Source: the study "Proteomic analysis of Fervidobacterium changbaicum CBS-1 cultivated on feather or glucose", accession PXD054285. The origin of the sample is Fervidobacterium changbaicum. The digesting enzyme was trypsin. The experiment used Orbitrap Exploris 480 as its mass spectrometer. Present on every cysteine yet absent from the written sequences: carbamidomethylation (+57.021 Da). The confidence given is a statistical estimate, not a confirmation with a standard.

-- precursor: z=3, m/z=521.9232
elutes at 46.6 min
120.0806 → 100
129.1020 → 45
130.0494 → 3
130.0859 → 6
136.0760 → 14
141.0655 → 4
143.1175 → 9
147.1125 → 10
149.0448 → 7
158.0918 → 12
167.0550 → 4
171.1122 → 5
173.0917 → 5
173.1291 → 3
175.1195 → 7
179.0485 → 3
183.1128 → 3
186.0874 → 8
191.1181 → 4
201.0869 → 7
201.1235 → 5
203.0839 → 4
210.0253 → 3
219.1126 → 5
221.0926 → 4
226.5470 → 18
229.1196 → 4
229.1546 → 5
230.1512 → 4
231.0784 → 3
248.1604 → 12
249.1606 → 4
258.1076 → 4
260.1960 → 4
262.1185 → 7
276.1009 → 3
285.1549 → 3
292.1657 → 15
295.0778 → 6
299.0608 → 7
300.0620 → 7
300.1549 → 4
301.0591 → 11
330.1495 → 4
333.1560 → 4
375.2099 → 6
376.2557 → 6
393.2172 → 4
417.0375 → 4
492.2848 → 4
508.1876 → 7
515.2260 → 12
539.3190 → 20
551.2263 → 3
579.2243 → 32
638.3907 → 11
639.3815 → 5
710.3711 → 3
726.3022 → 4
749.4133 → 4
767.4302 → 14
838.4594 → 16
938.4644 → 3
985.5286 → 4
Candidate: M[Oxidation]M[Oxidation]VNAFAEVYKTK (0.99)
Chemical formula: C69H110N16O21S2; Calculated mass: 1562.7473 Da; Mass error: +0.3 ppm; Share of listed intensity explained: 74%
Fragment ions: 120.0806 (imm F), 129.1020 (y1-H2O), 130.0859 (y1-NH3), 136.0760 (imm Y), 147.1125 (y1), 158.0918 (internal-NA-CO), 173.0917 (internal-AE-CO), 186.0874 (internal-NA), 191.1181 (internal-AF-CO), 201.0869 (internal-AE), 201.1235 (internal-EV-CO), 219.1126 (internal-AF), 229.1196 (internal-EV), 230.1512 (y2-H2O), 231.0784 (b2-CH4SO), 248.1604 (y2), 285.1549 (internal-VNA), 292.1657 (internal-YK), 295.0778 (b2), 300.1549 (internal-AEV), 330.1495 (b3-CH4SO), 333.1560 (internal-NAF), 375.2099 (y6-H2O 2+), 376.2557 (y3), 492.2848 (internal-VYKT), 508.1876 (b4), 515.2260 (b5-CH4SO), 539.3190 (y4), 579.2243 (b5), 638.3907 (y5), 726.3022 (b6), 749.4133 (y6-H2O), 767.4302 (y6), 838.4594 (y7), 985.5286 (y8)